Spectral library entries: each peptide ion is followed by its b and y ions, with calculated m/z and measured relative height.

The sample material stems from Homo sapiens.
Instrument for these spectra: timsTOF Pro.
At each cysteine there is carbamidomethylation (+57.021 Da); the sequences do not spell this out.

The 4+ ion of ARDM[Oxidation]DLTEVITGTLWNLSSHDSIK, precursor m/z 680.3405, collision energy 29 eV
474.708: 54 b8 2+; 524.242: 62 b9 2+
599.315: 30 y5; 605.235: 10 b5
631.308: 71 b11 2+; 659.819: 57 b12 2+
686.347: 54 y6; 718.319: 47 b6
729.373: 52 y13 2+; 773.379: 57 y7
779.897: 100 y14 2+; 819.367: 19 b7
836.439: 18 y15 2+; 886.463: 39 y8
1000.506: 5 y9; 1047.478: 27 b9

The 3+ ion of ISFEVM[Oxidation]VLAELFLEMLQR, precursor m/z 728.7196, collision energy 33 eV
303.178: 75 y2; 348.192: 71 b3
395.218: 89 y6 2+; 468.752: 88 y7 2+
547.302: 63 y4; 676.345: 100 y5
723.338: 14 b6; 789.429: 25 y6
822.407: 41 b7; 935.491: 65 b8
936.497: 54 y7; 1006.528: 76 b9
1049.581: 28 y8; 1135.570: 72 b10
1249.661: 33 y10; 1395.723: 48 b12

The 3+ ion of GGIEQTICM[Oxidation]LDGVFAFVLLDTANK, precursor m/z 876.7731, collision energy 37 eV
548.267: 100 y5; 661.352: 48 y6
669.377: 60 y12 2+; 699.367: 50 b7
774.436: 50 y7; 873.504: 55 y8

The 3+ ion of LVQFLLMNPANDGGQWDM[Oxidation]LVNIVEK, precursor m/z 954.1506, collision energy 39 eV
341.218: 51 b3; 488.287: 100 b4
601.371: 45 b5; 602.351: 47 y5
631.826: 38 y10 2+; 701.419: 73 y6
714.455: 56 b6; 814.503: 19 y7
845.495: 33 b7; 951.457: 57 y17 2+
959.538: 52 b8; 961.539: 28 y8
1008.478: 59 y18 2+; 1073.998: 51 y19 2+
1076.566: 6 y9; 1260.617: 30 y22 2+
1262.645: 14 y10; 1356.698: 14 b12

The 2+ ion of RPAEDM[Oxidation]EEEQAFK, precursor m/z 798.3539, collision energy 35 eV
254.161: 71 b2; 365.218: 100 y3
454.241: 85 b4; 493.277: 47 y4
569.268: 62 b5; 622.320: 48 y5
716.303: 68 b6; 751.362: 73 y6
845.346: 54 b7; 880.405: 71 y7
1027.440: 30 y8; 1103.431: 75 b9
1302.527: 50 b11; 1342.547: 86 y11

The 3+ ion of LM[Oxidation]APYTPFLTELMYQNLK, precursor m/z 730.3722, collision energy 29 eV
332.164: 51 b3; 374.240: 81 y3
502.298: 16 y4; 570.292: 88 y9 2+
665.362: 52 y5; 693.328: 100 b6
748.895: 39 y12 2+; 796.402: 55 y6
909.486: 81 y7; 1038.513: 39 y17 2+
1038.529: 40 y8

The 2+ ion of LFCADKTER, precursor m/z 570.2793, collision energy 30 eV
261.160: 53 b2; 304.162: 63 y2
421.190: 77 b3; 719.368: 91 y6
735.349: 91 b6; 879.399: 100 y7
1026.467: 78 y8